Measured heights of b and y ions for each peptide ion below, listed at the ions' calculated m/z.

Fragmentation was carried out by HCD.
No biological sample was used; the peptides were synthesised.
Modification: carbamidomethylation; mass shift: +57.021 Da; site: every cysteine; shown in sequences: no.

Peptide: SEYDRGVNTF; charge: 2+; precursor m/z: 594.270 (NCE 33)
166.0863, 68 y1
217.0819, 79 b2
267.1339, 51 y2
354.6510, 1 b6++
380.1452, 2 b3
381.1768, 5 y3
404.1852, 2 b7++
461.2067, 4 b8++
486.2327, 1 y8++
495.1722, 1 b4
511.7305, 5 b9++
651.2733, 14 b5
693.3679, 12 y6
708.2947, 18 b6
807.3632, 63 b7
808.3948, 41 y7
921.4061, 95 b8
971.4581, 100 y8
1022.4537, 17 b9
1100.5007, 2 y9

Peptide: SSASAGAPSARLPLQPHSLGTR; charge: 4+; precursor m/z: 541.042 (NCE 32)
175.0713, 23 b2
175.1190, 9 y1
246.1084, 7 b3
333.1405, 6 b4
333.1881, 5 y3
335.6852, 5 y6++
384.2116, 30 y7++
446.2722, 3 y4
448.2408, 2 y8++
533.3042, 22 y5
543.9777, 85 y15+++
553.3093, 3 y10++
567.6567, 11 y16+++
586.6638, 48 y17+++
610.3428, 33 y18+++
639.3535, 26 y19+++
663.0326, 3 y20+++
670.3631, 7 y6
723.4204, 3 y13++
766.9364, 10 y14++
767.4158, 46 y7
815.4628, 100 y15++
850.9814, 6 y16++
879.4921, 30 y17++
895.4744, 4 y8
915.0107, 5 y18++

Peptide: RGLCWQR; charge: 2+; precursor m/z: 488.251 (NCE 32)
175.1190, 92 y1
214.1299, 3 b2
244.1259, 4 b4++
303.1775, 8 y2
325.1474, 1 y4++
327.2139, 13 b3
337.1656, 8 b5++
401.1949, 1 b6++
487.2446, 77 b4
489.2568, 12 y3
649.2875, 18 y4
673.3239, 55 b5
762.3716, 19 y5
801.3824, 58 b6
819.3930, 100 y6

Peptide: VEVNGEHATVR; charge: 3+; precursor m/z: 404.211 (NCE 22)
175.1190, 2 y1
229.1183, 25 b2
274.1874, 1 y2
292.1692, 3 y5++
328.1867, 1 b3
356.6905, 1 y6++
375.2350, 2 y3
383.1799, 1 b7++
385.2012, 7 y7++
418.6985, 1 b8++
442.2227, 28 y8++
442.2296, 28 b4
446.2722, 5 y4
491.7569, 100 y9++
556.2782, 52 y10++
583.3311, 6 y5
712.3737, 1 y6
769.3951, 4 y7
883.4380, 3 y8
937.4374, 1 b9

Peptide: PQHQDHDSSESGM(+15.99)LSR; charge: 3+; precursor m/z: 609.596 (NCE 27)
175.1190, 6 y1
226.1186, 39 b2
363.1775, 7 b3
372.1646, 16 b6++
429.6781, 51 b7++
473.1941, 34 b8++
516.7101, 14 b9++
579.2919, 22 y5
581.2314, 41 b10++
611.2618, 12 y11++
624.7474, 10 b11++
666.3239, 33 y6
732.8046, 12 y13++
795.3665, 18 y7
801.3340, 100 y14++
865.3633, 18 y15++
882.3986, 16 y8
969.4306, 22 y9
1084.4575, 12 y10

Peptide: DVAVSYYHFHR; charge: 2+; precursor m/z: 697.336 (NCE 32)
175.1190, 16 y1
215.1026, 61 b2
286.1397, 64 b3
312.1779, 11 y2
380.1879, 4 y5++
385.2082, 6 b4
459.2463, 17 y3
461.7196, 6 y6++
472.2402, 2 b5
505.2356, 24 y7++
554.7698, 11 y8++
590.2883, 17 y9++
596.3052, 25 y4
639.8226, 2 y10++
759.3685, 26 y5
922.4318, 26 y6
935.4258, 3 b8
1009.4639, 100 y7
1082.4941, 2 b9
1108.5323, 27 y8
1179.5695, 28 y9
1219.5531, 1 b10

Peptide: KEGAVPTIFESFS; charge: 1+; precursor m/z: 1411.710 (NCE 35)
253.1183, 3 y2
258.1448, 17 b2
315.1663, 5 b3
340.1503, 5 y3
386.2034, 16 b4
469.1929, 3 y4
485.2718, 100 b5
582.3246, 9 b6
616.2613, 11 y5
683.3723, 21 b7
729.3454, 2 y6
796.4564, 45 b8
927.4458, 52 y8
943.5247, 16 b9
1026.5143, 5 y9
1072.5674, 15 b10
1159.5994, 7 b11
1306.6677, 7 b12

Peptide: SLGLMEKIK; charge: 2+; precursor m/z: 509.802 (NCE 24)
147.1128, 16 y1
201.1234, 31 b2
258.1448, 13 b3
260.1969, 4 y2
388.2918, 5 y3
409.7439, 35 y7++
466.2859, 12 y8++
502.2694, 4 b5
517.3344, 6 y4
648.3749, 26 y5
759.4069, 4 b7
761.4590, 6 y6
818.4804, 100 y7
872.4910, 12 b8

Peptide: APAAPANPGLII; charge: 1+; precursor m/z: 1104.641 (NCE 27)
169.0972, 1 b2
240.1343, 5 b3
245.1860, 1 y2
311.1714, 9 b4
358.2700, 1 y3
408.2242, 9 b5
415.2915, 1 y4
479.2613, 12 b6
512.3442, 59 y5
593.3042, 100 b7
626.3872, 15 y6
690.3569, 6 b8
697.4243, 1 y7
747.3784, 7 b9
794.4771, 78 y8
860.4625, 44 b10
865.5142, 26 y9
936.5513, 4 y10
973.5466, 60 b11
1033.6040, 5 y11

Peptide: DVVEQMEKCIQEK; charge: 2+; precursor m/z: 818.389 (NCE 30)
147.1128, 37 y1
215.1026, 100 b2
276.1554, 34 y2
314.1711, 59 b3
404.2140, 28 y3
443.2137, 32 b4
517.2980, 12 y4
533.2570, 3 y8++
571.2722, 20 b5
597.2863, 28 y9++
661.8076, 51 y10++
677.3287, 37 y5
702.3127, 15 b6
711.3418, 89 y11++
745.3367, 3 b12++
760.8760, 47 y12++
805.4236, 33 y6
831.3553, 10 b7
934.4662, 41 y7
959.4503, 3 b8
1065.5067, 50 y8
1119.4810, 16 b9
1193.5653, 30 y9
1232.5649, 11 b10
1322.6079, 31 y10
1360.6235, 11 b11
1421.6763, 6 y11